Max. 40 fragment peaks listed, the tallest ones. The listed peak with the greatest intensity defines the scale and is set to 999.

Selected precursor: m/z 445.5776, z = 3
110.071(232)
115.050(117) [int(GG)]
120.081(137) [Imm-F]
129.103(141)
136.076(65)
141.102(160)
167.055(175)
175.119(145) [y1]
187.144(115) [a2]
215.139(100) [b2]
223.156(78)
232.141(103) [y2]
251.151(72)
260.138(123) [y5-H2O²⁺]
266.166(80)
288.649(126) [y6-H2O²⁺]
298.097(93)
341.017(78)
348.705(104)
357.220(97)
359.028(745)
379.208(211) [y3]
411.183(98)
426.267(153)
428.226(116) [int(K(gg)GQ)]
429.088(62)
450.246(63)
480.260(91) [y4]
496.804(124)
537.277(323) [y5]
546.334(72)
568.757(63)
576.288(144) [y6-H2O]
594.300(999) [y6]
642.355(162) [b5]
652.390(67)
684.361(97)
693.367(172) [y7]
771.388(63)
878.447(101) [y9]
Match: LTK(gg)GQVGGTFGR (99%)
Mods: a diglycine remnant of ubiquitin on K3; Chemical formula: C57H95N19O18; Precursor error: +0.5 ppm; Share of listed intensity explained: 52%; Bond coverage: 9 of 11; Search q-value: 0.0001; Protein match: DNA polymerase alpha subunit B (Pola2, P33611); Species: Mus musculus; Observed mass: 1333.711 Da

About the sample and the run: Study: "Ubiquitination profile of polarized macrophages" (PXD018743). In terms of species, the sample is from Mus musculus. enzyme=trypsin. Mass spectrometer Q Exactive, fragmentation HCD.